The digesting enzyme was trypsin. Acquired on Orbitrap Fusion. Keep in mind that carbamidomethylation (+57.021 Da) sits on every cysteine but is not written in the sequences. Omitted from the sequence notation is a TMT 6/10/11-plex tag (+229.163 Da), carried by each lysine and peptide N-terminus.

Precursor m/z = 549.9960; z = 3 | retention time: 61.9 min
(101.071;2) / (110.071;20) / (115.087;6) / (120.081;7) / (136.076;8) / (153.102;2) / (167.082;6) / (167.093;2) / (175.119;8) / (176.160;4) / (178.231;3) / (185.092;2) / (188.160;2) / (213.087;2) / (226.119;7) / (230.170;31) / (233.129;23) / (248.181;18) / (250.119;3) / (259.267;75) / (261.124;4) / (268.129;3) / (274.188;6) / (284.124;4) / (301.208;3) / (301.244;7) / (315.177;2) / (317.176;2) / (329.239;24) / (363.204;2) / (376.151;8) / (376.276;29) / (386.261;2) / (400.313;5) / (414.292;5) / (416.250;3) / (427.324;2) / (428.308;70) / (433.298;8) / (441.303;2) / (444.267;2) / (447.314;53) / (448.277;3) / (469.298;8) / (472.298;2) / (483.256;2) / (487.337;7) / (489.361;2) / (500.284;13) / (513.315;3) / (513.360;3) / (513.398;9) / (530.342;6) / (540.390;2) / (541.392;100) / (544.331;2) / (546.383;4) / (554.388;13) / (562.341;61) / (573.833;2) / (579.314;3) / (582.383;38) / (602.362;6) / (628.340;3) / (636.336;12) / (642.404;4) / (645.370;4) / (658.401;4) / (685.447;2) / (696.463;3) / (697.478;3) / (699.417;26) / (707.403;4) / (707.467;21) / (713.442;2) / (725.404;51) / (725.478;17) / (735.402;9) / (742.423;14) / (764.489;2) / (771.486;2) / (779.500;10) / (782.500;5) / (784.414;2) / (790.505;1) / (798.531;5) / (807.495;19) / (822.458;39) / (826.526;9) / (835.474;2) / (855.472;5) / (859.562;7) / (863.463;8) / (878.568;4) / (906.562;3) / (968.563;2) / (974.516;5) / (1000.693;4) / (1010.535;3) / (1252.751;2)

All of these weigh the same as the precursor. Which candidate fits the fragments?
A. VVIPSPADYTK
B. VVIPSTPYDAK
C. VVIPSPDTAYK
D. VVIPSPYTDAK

B
How many b and y ions does each candidate match? 6 for A, 12 for B, 6 for C and 8 for D.

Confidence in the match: secure
Labelled peaks:
136.076,Y immonium
167.082,PS-H2O internal
185.092,PS internal
230.170,whole tag
233.129,PY-CO internal
261.124,PY internal
301.244,a1+
329.239,b1+
363.204,y4++
376.151,PYD internal
376.276,y1+
400.313,a2+
428.308,b2+
447.314,y2+
513.398,a3+
541.392,b3+
544.331,y3-H2O+
562.341,y3+
697.478,a5+
707.467,b5-H2O+
725.404,y4+
725.478,b5+
798.531,a6+
822.458,y5+
826.526,b6+
1010.535,y7+